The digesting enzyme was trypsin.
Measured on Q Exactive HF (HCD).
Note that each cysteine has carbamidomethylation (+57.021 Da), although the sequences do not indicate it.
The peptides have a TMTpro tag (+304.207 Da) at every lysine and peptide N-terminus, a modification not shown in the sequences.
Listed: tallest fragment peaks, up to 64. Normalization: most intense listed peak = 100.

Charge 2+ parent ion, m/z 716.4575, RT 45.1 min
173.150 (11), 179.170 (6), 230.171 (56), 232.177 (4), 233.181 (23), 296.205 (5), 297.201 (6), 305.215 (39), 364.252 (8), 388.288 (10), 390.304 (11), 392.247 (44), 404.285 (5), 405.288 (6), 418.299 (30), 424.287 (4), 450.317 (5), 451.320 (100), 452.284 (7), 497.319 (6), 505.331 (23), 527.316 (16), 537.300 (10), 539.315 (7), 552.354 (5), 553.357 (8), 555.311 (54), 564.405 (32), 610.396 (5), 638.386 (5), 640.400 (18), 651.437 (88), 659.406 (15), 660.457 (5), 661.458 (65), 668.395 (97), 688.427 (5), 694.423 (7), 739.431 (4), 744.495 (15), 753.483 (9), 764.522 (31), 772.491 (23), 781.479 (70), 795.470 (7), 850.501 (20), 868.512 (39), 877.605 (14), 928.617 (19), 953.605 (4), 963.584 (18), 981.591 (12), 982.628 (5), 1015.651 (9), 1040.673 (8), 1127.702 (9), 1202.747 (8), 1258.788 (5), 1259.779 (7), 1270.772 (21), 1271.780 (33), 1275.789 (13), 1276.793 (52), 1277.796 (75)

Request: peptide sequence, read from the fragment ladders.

A precursor at m/z 716.4575 with charge 2+ means a neutral mass of 1430.900 Da.

y ladder as read from the C-terminus, with water plus a proton (19.018) as the base:
y1 451.320: +432.302 = K(+304.21)
y2 564.405: +113.085 = L/I
y3 651.437: +87.032 = S
y4 764.522: +113.085 = L/I
y5 877.605: +113.083 = L/I
y6 1040.673: +163.068 = Y
Difference between MH+ and the last y ion: 391.23 = S with the terminal +304.21

b ladder as read from the N-terminus, with a proton (1.007) as the base:
b1 392.247: +391.240 = S with the terminal +304.21
b2 555.311: +163.064 = Y
b3 668.395: +113.084 = L/I
b4 781.479: +113.084 = L/I
b5 868.512: +87.033 = S
b6 981.591: +113.079 = L/I
From the end of the b ladder to the whole peptide (MH+, less water): 432.31 = K(+304.21)

The matched peptide reads SYLISIK and has a calculated mass of 1430.899 Da. Telling L from I takes more than these masses.

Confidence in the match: very strong, 99%
Annotated peaks: 305.215 intact tag, 364.252 a1, 392.247 b1, 451.320 y1, 527.316 a2, 537.300 b2-18, 555.311 b2, 564.405 y2, 640.400 a3, 651.437 y3, 668.395 b3, 753.483 a4, 764.522 y4, 781.479 b4, 850.501 b5-18, 868.512 b5, 877.605 y5, 953.605 a6, 963.584 b6-18, 981.591 b6, 1040.673 y6